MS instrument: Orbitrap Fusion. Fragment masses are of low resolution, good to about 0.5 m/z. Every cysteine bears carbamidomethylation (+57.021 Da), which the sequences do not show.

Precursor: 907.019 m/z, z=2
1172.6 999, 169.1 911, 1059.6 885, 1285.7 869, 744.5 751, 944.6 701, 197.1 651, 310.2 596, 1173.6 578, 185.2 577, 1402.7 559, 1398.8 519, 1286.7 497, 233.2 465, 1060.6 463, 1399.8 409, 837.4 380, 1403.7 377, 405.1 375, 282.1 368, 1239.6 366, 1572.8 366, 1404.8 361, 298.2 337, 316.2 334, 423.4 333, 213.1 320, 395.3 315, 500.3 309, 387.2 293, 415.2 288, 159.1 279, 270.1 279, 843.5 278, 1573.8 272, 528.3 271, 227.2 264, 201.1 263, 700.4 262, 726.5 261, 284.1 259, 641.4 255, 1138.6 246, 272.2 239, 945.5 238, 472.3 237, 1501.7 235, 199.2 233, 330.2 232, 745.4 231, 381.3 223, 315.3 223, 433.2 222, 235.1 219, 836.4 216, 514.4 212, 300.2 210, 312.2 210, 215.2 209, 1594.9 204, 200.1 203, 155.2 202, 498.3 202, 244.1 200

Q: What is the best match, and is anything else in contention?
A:
1) AFPVLLLDTVPWYLR[Label:13C(6)15N(4)], near certain

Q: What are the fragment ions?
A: y1+ +R[Label:13C(6)15N(4)] at 185.2, y2+ +L at 298.2, y5+ +PWY at 744.5, y6+ +V at 843.5, y7+ +T at 944.6, y8+ +D at 1059.6, y9+ +L at 1172.6, y10+ +L at 1285.7, y11+ +L at 1398.8, y13+ +PV at 1594.9, b3+ +AFP at 316.2, b4+ +V at 415.2, b5+ +L at 528.3, b6+ +L at 641.4, b2-H2O+ at 201.1, a4+ at 387.2, a5+ at 500.3, y5-H2O+ or a7+ at 726.5, immonium W at 159.1, y5+ isotope at 745.4, y7+ isotope at 945.5, y8+ isotope at 1060.6, y9+ isotope at 1173.6, y10+ isotope at 1286.7, y11+ isotope at 1399.8